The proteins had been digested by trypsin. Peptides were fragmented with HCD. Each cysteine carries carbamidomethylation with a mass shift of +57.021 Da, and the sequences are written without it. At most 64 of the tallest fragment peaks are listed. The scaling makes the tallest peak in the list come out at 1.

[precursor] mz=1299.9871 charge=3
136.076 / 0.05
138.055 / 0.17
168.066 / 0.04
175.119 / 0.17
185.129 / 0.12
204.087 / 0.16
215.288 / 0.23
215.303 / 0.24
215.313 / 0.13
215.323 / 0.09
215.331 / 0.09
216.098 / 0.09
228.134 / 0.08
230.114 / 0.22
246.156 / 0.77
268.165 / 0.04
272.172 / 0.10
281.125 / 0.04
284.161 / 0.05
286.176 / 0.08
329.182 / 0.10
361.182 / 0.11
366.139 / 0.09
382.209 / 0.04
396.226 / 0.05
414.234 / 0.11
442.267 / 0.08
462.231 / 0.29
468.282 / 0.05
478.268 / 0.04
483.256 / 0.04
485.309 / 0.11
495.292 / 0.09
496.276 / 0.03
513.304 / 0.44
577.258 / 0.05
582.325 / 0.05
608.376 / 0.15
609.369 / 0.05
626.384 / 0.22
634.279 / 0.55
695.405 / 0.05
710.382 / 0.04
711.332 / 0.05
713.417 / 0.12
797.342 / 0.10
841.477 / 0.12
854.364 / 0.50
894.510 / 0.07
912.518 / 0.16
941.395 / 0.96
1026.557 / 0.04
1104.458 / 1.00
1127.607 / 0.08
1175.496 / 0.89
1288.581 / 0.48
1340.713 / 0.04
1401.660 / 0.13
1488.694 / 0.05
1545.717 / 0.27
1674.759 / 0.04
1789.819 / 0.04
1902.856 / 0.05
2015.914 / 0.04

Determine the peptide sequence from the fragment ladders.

The precursor m/z of 1299.9871 at charge 3+ translates to a neutral mass of 3896.939 Da.

Here is the y series, read from the C-terminus and starting from water plus a proton (19.018):
y1 175.119: +156.101 = R
y2 246.156: +71.037 = A
y3 361.182: +115.026 = D
y4 462.231: +101.049 = T
y5 577.258: +115.027 = D
y6 634.279: +57.021 = G
y7 797.342: +163.063 = Y
y8 854.364: +57.022 = G
y9 941.395: +87.031 = S
y10 1104.458: +163.063 = Y
y11 1175.496: +71.038 = A
y12 1288.581: +113.085 = L/I
y13 1401.660: +113.079 = L/I
y14 1488.694: +87.034 = S
y15 1545.717: +57.023 = G
y16 1674.759: +129.042 = E
y18 1902.856: +228.097 = a gap consistent with D + L/I, or E + V, or M + P, or N + N
Last y ion to MH+: 1995.09 = an unread stretch

Series: b; read from: N-terminus; start: a proton (1.007):
b2 185.129: +184.122 = a gap consistent with A + L/I
b3 286.176: +101.047 = T
b4 414.234: +128.058 = Q
b5 513.304: +99.070 = V
b6 626.384: +113.080 = L/I
b7 713.417: +87.033 = S
b8 841.477: +128.060 = Q
b9 912.518: +71.041 = A
b10 1026.557: +114.039 = N
b11 1127.607: +101.050 = T
b? 1340.713: +213.106 = a gap consistent with G + R, or N + V

From b 1340.713, y 1902.856 and the neutral mass: 655.39 = an unread stretch

From these steps alone: <184.122>TQVLSQANT<213.106><655.39><228.097>EGSLLAYSGYGDTDAR. Any L could be I.

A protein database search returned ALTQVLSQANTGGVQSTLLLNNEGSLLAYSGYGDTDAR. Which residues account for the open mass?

Gap 184.122 -> AL (184.121)
Gap 213.106 -> GGV (213.111)
Gap 655.39 -> QSTLLL (655.390)
Gap 228.097 -> NN (228.086)
The whole peptide comes to 3896.939 Da, against 3896.939 measured.

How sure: high, 99%
Assigned peaks: 175.119 y1 | 246.156 y2 | 361.182 y3 | 462.231 y4 | 577.258 y5 | 634.279 y6 | 797.342 y7 | 854.364 y8 | 941.395 y9 | 1104.458 y10 | 1175.496 y11 | 1288.581 y12 | 1401.660 y13 | 1488.694 y14 | 1545.717 y15 | 1674.759 y16 | 1902.856 y18 | 2015.914 y19 | 185.129 b2 | 286.176 b3 | 414.234 b4 | 513.304 b5 | 626.384 b6 | 713.417 b7 | 841.477 b8 | 912.518 b9 | 1026.557 b10 | 1127.607 b11 | 1340.713 b14 | 268.165 b3-H2O | 396.226 b4-H2O | 495.292 b5-H2O | 496.276 b5-NH3 | 608.376 b6-H2O | 695.405 b7-H2O | 894.510 b9-H2O | 485.309 a5 | 216.098 internal SQ | 228.134 internal QV | 230.114 internal TQ | 329.182 internal TQV | 442.267 internal LTQV | 136.076 Imm-Y